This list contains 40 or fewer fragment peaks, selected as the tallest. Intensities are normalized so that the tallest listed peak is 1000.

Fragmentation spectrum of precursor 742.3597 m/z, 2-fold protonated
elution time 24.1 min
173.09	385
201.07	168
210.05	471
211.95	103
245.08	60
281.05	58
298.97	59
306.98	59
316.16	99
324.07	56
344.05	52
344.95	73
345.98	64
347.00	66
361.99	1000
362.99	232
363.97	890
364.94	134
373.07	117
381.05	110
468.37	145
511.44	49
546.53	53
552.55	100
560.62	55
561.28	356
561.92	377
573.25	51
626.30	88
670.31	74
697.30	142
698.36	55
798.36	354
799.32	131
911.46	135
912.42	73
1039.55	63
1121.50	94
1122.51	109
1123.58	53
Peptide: TVDEQITANENNK(+8) [almost certain, 99%]
Modified residues: a heavy SILAC label on K13
Formula: C53[13C]6H98N16[15N]2O26
Calculated mass: 1482.7042 Da
Precursor mass error: +0.5 ppm
Matched intensity: 26%
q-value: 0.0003
Protein: Importin alpha re-exporter (CSE1, P33307)
Residues: 184-196
Species: Saccharomyces cerevisiae
Residues the ladder does not order: T1-V2, N9-K13
What each peak is: 173.09 (a2); 201.07 (b2); 316.16 (b3); 511.44 (y9-H2O²⁺); 573.25 (b5); 626.30 (y5); 697.30 (y6); 698.36 (y6 M+1); 798.36 (y7); 799.32 (y7 M+1); 911.46 (y8); 912.42 (y8 M+1); 1039.55 (y9)

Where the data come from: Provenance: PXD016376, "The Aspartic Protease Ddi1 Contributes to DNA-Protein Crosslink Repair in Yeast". Sample species: Saccharomyces cerevisiae. Recorded for this sample: material: chromatin fraction. Digest: trypsin. Acquisition: HCD on Orbitrap Fusion. Fragment tolerance: 0.5 m/z.